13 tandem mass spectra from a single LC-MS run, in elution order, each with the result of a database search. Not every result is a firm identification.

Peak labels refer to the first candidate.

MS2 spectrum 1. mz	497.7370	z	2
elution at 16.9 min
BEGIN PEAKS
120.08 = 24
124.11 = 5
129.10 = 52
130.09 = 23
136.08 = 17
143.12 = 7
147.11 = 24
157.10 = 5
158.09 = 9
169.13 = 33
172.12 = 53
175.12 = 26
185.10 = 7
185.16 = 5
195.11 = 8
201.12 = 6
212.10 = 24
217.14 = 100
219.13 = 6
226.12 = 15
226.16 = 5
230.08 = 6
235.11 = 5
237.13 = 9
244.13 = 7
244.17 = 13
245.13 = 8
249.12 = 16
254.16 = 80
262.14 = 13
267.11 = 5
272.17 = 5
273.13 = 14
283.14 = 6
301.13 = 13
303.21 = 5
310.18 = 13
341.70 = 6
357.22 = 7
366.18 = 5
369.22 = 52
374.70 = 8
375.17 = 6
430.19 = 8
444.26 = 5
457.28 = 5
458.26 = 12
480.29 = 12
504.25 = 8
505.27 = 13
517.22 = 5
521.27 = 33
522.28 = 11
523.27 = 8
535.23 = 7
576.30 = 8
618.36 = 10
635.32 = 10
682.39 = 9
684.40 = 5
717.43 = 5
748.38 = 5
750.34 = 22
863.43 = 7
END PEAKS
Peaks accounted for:
y1-H2O 129.10
y1-NH3 130.09
imm Y 136.08
y1 147.11
a2 217.14
b2 245.13
y2 310.18
internal PNY 375.17
y4-NH3 504.25
y4 521.27
y5 635.32
y6 750.34
y7 863.43
Leading candidate: MIDNPNYK
Estimated confidence: 0.99

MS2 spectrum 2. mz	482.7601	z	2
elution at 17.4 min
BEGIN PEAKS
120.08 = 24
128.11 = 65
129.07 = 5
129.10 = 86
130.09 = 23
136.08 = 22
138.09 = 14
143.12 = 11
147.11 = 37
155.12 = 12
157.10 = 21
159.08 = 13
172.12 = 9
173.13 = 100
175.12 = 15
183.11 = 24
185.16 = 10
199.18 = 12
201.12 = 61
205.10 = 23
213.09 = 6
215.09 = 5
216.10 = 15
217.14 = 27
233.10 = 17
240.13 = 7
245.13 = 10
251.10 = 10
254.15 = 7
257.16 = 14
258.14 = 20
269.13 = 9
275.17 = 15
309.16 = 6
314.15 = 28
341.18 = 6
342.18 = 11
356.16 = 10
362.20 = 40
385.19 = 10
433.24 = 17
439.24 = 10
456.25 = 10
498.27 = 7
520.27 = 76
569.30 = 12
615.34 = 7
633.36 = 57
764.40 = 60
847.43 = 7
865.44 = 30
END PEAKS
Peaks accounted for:
y1-H2O 129.10
y1-NH3 130.09
y1 147.11
internal SA 159.08
a2 173.13
b2-H2O 183.11
b2 201.12
internal TM-CO 205.10
internal TM-H2O 215.09
internal SQ 216.10
internal ML-CO 217.14
internal TM 233.10
internal ML 245.13
y2-H2O 257.16
y2-NH3 258.14
y2 275.17
b3-H2O 314.15
y3 362.20
y4 433.24
y5 520.27
y6-H2O 615.34
y6 633.36
y7 764.40
y8-H2O 847.43
y8 865.44
Leading candidate: VTMLSASQK
Estimated confidence: 0.99

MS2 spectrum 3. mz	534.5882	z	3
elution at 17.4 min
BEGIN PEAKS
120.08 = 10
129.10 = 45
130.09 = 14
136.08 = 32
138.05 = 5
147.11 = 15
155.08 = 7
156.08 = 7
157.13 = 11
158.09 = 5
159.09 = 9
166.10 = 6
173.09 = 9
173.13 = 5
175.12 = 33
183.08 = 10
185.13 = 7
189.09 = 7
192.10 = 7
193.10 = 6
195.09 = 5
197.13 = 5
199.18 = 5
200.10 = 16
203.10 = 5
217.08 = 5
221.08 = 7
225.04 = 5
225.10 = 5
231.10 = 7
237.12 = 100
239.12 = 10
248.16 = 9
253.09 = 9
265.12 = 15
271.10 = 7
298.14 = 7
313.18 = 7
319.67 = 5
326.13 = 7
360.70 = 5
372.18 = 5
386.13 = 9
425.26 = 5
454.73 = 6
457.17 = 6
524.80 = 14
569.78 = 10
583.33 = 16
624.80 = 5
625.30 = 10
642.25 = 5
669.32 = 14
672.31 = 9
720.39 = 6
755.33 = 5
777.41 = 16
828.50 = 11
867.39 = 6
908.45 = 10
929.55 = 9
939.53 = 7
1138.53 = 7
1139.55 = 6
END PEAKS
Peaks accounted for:
imm Y 136.08
y1-NH3 158.09
y1 175.12
internal GH 195.09
internal AQ 200.10
internal TE-CO 203.10
internal TE 231.10
a2 237.12
internal TH 239.12
b2 265.12
y6^2+ 360.70
y3 425.26
y8^2+ 454.73
y10^2+ 569.78
y5 583.33
y11-H2O^2+ 624.80
y11-NH3^2+ 625.30
y12^2+ 669.32
y6 720.39
y7 777.41
y8 908.45
Leading candidate: TYAQTEMGHGTHLR
Estimated confidence: 0.99

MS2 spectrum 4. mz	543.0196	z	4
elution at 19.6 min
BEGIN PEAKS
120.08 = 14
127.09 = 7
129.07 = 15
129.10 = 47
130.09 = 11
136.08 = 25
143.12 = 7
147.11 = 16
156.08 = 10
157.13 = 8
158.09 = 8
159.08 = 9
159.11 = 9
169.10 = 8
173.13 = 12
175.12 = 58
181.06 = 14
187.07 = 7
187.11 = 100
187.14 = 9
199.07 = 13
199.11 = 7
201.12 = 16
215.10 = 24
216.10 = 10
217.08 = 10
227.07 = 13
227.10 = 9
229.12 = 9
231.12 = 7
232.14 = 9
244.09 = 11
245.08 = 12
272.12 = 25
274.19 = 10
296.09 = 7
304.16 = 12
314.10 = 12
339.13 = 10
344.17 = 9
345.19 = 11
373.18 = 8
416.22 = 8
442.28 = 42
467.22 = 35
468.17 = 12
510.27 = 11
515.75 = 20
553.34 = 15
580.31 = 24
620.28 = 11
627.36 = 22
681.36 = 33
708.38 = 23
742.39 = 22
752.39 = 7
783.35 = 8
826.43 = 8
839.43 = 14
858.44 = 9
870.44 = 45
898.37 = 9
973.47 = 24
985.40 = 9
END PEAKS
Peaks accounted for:
imm Y 136.08
y1-NH3 158.09
y1 175.12
a2 217.08
b2-H2O 227.07
b2 245.08
y9^3+ 344.17
y8^2+ 467.22
y9^2+ 515.75
Leading candidate: EDITHIYKHPEGSEAERR with an M+2 precursor
Estimated confidence: 0.60

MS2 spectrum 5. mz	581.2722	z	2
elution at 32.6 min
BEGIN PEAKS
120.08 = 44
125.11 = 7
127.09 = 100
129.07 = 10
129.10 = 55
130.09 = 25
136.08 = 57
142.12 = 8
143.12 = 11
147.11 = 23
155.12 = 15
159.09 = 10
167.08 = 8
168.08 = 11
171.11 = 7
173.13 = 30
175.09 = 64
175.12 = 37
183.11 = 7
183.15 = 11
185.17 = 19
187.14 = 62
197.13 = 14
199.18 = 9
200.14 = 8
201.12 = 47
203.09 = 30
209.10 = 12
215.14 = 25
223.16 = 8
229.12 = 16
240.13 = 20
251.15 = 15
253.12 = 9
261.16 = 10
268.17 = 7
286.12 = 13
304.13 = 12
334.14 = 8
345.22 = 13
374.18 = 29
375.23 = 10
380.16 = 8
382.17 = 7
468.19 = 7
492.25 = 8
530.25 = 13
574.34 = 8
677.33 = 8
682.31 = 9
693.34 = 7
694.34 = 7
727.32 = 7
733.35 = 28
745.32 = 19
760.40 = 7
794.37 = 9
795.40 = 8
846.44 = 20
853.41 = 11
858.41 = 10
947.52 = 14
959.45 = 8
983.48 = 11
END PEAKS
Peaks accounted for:
imm F 120.08
a2 175.09
b2 203.09
b3-H2O 286.12
b3 304.13
y3 374.18
internal NQH 380.16
y6-H2O 727.32
y6 745.32
y7 858.41
y8 959.45
Leading candidate: AMTLENQHAF
Estimated confidence: 0.70

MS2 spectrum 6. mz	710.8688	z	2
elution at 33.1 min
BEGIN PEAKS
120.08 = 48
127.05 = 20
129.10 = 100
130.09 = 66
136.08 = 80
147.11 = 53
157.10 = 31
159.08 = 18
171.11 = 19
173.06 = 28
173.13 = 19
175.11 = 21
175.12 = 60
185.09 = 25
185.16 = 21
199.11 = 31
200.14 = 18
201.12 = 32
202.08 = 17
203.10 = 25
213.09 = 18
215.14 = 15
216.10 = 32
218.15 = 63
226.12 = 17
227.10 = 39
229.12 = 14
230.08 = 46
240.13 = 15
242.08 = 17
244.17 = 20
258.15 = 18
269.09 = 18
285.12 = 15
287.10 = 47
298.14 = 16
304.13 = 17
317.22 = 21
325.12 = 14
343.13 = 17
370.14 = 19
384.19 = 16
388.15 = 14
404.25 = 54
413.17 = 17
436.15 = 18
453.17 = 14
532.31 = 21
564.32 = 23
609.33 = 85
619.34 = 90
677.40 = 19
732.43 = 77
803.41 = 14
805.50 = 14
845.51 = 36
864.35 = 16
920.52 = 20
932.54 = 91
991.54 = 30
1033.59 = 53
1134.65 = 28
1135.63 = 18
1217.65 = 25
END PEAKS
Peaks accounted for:
y1-H2O 129.10
y1-NH3 130.09
y1 147.11
internal VA 171.11
b2 173.06
internal TT-CO 175.11
internal TT-H2O 185.09
y2-H2O 200.14
y2-NH3 201.12
internal N(deam)N-CO 202.08
internal TT 203.10
internal NT 216.10
y2 218.15
internal N(deam)N 230.08
internal SVA-H2O 240.13
internal SVA 258.15
b3-H2O 269.09
b3 287.10
y3 317.22
b4-H2O 370.14
b4 388.15
y4 404.25
y5 532.31
y6 619.34
y7 732.43
y8 845.51
y9 932.54
y10 1033.59
Leading candidate: GN(deam)NTTSLLSQSVAK
Estimated confidence: 0.95

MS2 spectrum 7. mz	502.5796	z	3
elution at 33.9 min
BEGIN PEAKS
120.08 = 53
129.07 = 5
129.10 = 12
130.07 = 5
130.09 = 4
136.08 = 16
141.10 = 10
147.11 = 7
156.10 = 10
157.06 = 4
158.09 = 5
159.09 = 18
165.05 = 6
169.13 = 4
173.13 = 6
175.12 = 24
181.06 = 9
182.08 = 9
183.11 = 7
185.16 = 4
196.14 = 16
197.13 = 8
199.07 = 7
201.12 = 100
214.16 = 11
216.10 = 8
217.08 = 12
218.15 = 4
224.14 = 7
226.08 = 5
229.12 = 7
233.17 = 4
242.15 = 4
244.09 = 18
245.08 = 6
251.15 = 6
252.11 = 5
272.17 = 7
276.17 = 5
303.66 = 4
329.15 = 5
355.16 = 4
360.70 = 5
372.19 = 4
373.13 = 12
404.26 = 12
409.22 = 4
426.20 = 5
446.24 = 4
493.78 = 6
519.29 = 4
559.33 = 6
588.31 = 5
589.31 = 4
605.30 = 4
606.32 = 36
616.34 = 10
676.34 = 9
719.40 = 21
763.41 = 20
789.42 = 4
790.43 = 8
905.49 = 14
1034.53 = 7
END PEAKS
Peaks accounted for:
y1-NH3 158.09
imm W 159.09
y1 175.12
a2 201.12
b2 229.12
y2 276.17
y5^2+ 303.66
internal NEE 373.13
y3 404.26
y4 519.29
y5-H2O 588.31
y5 606.32
y6 719.40
y7 905.49
y8 1034.53
Leading candidate: DINEEWISDKTR
Estimated confidence: 0.99

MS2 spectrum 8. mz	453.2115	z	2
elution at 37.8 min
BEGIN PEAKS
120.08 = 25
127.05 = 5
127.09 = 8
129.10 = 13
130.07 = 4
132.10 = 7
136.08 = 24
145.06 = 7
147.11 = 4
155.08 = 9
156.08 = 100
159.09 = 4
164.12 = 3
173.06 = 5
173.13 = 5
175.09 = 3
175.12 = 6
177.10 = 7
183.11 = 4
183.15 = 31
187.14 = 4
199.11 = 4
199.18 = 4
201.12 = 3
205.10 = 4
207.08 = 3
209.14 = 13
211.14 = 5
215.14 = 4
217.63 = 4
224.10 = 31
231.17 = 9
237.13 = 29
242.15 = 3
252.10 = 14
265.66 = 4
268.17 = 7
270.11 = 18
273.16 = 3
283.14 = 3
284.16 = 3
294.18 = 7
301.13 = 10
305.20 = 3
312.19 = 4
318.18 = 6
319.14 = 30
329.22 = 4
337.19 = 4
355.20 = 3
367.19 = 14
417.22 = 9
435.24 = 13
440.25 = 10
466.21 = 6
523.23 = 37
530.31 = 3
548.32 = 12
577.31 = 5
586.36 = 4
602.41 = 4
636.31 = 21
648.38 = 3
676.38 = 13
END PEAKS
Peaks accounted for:
imm F 120.08
internal GP-CO 127.09
imm Y 136.08
a2 145.06
internal GP 155.08
y1 156.08
b2 173.06
internal GF-CO 177.10
internal PL-CO 183.15
internal GF 205.10
internal PL 211.14
b3-H2O 252.10
internal GPL 268.17
b3 270.11
y2-H2O 301.13
internal LGF 318.18
y2 319.14
y6^2+ 367.19
y3 466.21
y4 523.23
y5 636.31
Leading candidate: DGPLGFYH
Estimated confidence: 0.99

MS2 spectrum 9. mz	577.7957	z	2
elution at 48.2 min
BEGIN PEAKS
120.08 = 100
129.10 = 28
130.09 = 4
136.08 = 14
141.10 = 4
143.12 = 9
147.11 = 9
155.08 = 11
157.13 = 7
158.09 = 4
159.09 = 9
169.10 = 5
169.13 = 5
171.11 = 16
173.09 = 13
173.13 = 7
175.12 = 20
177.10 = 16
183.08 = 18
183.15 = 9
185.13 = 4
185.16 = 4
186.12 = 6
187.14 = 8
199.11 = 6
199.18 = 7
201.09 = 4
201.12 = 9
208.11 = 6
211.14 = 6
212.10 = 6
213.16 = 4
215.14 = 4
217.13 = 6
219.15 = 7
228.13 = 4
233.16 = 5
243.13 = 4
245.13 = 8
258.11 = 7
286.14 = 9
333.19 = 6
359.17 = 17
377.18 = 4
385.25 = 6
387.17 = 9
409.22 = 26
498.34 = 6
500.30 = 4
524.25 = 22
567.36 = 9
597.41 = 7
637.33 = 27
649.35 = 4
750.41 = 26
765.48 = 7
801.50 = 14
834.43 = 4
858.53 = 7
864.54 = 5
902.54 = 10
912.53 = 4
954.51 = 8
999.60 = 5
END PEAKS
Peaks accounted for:
imm F 120.08
y1-NH3 158.09
a2 173.09
y1 175.12
b2-H2O 183.08
b2 201.09
b3 258.11
b4-H2O 387.17
y3 409.22
y4 524.25
y5 637.33
y6 750.41
y8 954.51
Leading candidate: EAGFLIDSFR
Estimated confidence: 0.99

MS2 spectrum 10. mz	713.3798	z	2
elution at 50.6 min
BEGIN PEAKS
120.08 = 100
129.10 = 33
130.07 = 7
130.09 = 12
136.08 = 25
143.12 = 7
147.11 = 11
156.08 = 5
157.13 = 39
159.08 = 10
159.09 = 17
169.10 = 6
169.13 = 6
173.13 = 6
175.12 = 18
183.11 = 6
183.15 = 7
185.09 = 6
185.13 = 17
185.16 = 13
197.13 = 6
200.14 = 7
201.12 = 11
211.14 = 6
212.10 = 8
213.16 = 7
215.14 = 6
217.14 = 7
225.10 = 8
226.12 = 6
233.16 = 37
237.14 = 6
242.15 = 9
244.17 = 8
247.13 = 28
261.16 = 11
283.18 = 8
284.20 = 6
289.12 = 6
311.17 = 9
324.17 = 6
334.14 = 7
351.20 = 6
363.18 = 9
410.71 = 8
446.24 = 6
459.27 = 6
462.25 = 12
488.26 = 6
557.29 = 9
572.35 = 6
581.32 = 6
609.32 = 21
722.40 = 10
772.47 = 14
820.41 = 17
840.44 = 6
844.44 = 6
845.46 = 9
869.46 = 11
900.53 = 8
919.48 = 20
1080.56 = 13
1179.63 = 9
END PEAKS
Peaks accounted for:
imm F 120.08
internal PGG 212.10
internal PGA 226.12
a2 233.16
y2 247.13
b2 261.16
internal PGGV 311.17
internal PGAH 363.18
internal PGAHV 462.25
y6 557.29
internal PGAHVF 609.32
b7 722.40
b8 869.46
b11 1080.56
b12 1179.63
Leading candidate: FLPGAHVFPGGVLD
Estimated confidence: 0.55

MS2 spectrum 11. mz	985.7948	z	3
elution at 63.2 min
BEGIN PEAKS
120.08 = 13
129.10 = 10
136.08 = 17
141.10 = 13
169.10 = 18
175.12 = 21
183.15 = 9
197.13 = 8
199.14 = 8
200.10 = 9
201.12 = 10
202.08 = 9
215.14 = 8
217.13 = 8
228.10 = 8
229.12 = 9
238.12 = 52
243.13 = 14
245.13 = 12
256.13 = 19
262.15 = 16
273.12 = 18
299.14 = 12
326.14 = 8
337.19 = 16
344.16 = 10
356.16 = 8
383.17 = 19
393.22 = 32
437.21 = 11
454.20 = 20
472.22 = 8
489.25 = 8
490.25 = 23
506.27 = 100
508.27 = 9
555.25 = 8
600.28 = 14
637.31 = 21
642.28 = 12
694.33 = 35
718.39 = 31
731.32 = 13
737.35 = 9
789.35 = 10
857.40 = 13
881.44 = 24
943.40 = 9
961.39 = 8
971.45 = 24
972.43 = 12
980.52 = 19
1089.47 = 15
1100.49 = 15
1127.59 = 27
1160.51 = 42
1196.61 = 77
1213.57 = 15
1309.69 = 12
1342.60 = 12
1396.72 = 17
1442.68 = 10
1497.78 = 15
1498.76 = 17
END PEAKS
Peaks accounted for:
imm F 120.08
imm Y 136.08
y1 175.12
internal PAS-H2O 238.12
y2-NH3 245.13
internal PAS 256.13
y2 262.15
b4 437.21
y4-NH3 489.25
y4 506.27
b5 600.28
y5 637.31
y6 694.33
b6 731.32
y7 857.40
b8-H2O 943.40
y8 971.45
b9 1089.47
y9 1100.49
b10 1160.51
y10 1213.57
y11 1342.60
Leading candidate: DAIHYMTEQAPASVVELENYGMPFSR
Estimated confidence: 0.99

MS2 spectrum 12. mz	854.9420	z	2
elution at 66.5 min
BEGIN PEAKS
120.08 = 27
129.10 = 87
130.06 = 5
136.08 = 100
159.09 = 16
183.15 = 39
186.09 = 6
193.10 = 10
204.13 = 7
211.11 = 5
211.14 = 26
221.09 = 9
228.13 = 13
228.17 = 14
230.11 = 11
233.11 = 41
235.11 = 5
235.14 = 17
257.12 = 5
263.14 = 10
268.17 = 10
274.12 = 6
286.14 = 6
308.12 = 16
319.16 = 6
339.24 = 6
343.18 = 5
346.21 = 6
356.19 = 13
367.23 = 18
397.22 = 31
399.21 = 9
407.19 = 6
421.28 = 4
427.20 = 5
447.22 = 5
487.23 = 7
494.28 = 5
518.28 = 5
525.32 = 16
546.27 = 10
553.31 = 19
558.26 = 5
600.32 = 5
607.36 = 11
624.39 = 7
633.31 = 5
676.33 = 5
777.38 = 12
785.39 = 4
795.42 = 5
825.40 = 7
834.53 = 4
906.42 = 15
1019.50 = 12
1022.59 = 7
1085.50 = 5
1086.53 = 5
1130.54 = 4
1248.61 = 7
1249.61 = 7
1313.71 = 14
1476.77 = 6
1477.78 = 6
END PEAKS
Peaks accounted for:
imm F 120.08
imm Y 136.08
imm W 159.09
b2-NH3 211.14
b2 228.17
y2 233.11
internal PIG 268.17
internal SGY 308.12
internal KPI 339.24
internal PIW 397.22
internal PIGM 399.21
internal SGYV 407.19
b4-NH3 421.28
internal PIWP 494.28
internal KPIW 525.32
internal PIGMF 546.27
b5-NH3 607.36
b5 624.39
internal PIGMFS 633.31
b9 1022.59
y10 1085.50
b12 1313.71
b13 1476.77
b13 iso1 1477.78
Leading candidate: VKPIWPIGMFSGYVD
Estimated confidence: 0.85

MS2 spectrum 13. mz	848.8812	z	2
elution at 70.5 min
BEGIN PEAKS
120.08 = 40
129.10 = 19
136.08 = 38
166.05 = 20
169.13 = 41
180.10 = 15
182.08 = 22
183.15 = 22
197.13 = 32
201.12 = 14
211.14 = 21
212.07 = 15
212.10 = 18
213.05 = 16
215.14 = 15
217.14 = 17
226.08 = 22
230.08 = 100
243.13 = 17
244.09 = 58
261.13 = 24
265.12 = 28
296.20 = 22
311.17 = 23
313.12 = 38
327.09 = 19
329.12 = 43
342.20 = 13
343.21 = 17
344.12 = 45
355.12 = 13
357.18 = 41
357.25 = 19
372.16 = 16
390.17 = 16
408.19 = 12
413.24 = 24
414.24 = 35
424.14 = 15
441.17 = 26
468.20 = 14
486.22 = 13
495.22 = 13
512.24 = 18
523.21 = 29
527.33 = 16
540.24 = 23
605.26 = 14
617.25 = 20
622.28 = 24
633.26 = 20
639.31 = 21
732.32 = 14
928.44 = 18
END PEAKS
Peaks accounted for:
imm Y 136.08
y1 182.08
b2-H2O 212.07
b2-NH3 213.05
b2 230.08
internal PVV 296.20
internal NPV 311.17
y2 313.12
b3-NH3 327.09
b3 344.12
internal LEN 357.18
internal M(ox)LE-H2O 372.16
internal M(ox)LE 390.17
b4-NH3 424.14
b4 441.17
internal LENE 486.22
a5 512.24
b5-NH3 523.21
b5 540.24
b6-NH3 622.28
b6 639.31
Leading candidate: DNNPVVM(ox)LENELMY
Estimated confidence: 0.60
Alternatives: DNNPVVMLENELM(ox)Y 0.35
Too few site-determining ions to place the modification firmly.

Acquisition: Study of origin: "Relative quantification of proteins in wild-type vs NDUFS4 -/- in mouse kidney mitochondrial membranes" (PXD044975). Source organism: Mus musculus. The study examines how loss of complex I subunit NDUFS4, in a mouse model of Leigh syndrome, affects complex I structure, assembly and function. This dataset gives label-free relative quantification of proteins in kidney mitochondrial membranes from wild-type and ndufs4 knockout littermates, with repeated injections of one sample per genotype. Recorded for this sample: material: kidney mitochondrial membranes; genotype: wild type; health: healthy; time: age 4-5 weeks. Protease used: trypsin. Fragment spectra were generated by HCD and measured on Q Exactive HF.